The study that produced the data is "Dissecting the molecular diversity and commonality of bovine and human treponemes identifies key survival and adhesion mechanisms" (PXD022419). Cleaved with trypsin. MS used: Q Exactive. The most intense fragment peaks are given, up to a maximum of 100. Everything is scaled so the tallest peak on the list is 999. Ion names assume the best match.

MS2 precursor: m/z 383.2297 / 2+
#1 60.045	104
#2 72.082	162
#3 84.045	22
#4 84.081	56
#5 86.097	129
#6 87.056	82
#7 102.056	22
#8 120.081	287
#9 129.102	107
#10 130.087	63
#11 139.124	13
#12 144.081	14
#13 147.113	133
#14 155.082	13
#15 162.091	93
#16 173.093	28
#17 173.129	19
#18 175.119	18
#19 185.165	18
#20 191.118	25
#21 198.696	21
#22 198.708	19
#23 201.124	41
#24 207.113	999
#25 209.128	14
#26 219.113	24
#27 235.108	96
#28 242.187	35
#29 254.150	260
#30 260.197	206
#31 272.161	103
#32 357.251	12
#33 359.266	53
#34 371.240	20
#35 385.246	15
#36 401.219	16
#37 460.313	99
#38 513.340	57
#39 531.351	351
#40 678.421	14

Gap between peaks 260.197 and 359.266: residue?
Gap of 99.069 observed, consistent with residue mass 99.068 for valine (V).

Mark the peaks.
147.113 = y1, 260.197 = y2, 359.266 = y3, 460.313 = y4, 531.351 = y5, 678.421 = y6, 235.108 = b2, 129.102 = y1-H2O, 130.087 = y1-NH3, 242.187 = y2-H2O, 513.340 = y5-H2O, 60.045 = a1, 207.113 = a2, 155.082 = internal AT-H2O, 173.093 = internal AT, 173.129 = internal TV-CO, 191.118 = internal FA-CO, 201.124 = internal TV, 219.113 = internal FA, 254.150 = internal ATV-H2O, 272.161 = internal ATV, 385.246 = internal ATVL, 72.082 = immonium V, 84.081 = immonium K-NH3, 86.097 = immonium L/I, 120.081 = immonium F

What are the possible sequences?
{"SFATVLK": "99%"}

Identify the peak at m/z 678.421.
m/z: 678.421 | Ion: y6 | Description: the last 6 residues (FATVLK), charge 1+

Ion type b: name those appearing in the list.
b2.